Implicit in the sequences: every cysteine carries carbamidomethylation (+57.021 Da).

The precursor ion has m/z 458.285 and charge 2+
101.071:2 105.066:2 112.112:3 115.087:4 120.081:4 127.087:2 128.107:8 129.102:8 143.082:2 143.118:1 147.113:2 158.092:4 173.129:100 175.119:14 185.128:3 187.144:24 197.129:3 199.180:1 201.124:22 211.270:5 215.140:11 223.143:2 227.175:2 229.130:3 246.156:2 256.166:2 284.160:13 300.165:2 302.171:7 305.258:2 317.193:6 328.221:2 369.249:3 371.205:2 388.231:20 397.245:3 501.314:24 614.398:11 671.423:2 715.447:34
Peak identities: 175.12 y1 +R | 246.16 y2 +A | 317.19 y3 +A | 388.23 y4 +A | 501.31 y5 +L | 614.40 y6 +L | 715.45 y7 +T | 201.12 b2 +SI | 302.17 b3 +T | 158.09 y1-NH3 | 229.13 y2-NH3 | 300.17 y3-NH3 | 371.21 y4-NH3 | 284.16 b3-H2O | 397.25 b4-H2O | 173.13 a2 | 115.09 internal AA-CO | 143.08 internal AA | 185.13 internal LA | 187.14 internal IT-CO | 197.13 internal IT-H2O | 199.18 internal LL-CO | 215.14 internal IT | 227.18 internal LL | 256.17 internal LAA | 328.22 internal ITL | 369.25 internal LLAA
ID: SITLLAAAR
Confidence: 99%
Formula: C40H74N12O12
Monoisotopic mass: 914.5549 Da
Backbone bonds with an ion: 7 of 8
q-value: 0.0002
From protein: Acyl-CoA dehydrogenase (H16_A1068, Q0KCR2)
Position in protein: 284-292
Taxon: Cupriavidus necator
Residues the ladder does not order: S1-I2

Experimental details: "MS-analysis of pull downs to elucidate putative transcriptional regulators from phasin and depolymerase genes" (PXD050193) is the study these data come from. Sample organism: Cupriavidus necator H16. Conditions of this sample: strain: Re2058/pCB113 (derived from H16); material: promoter pull-down eluate from crude protein extract; medium: mineral salts medium with canola oil and urea; treatment: promoter DNA pull-down. For digestion, trypsin was used. The peptides were measured on Q Exactive HF. Charge deconvolution was applied to those fragments whose charge was readable.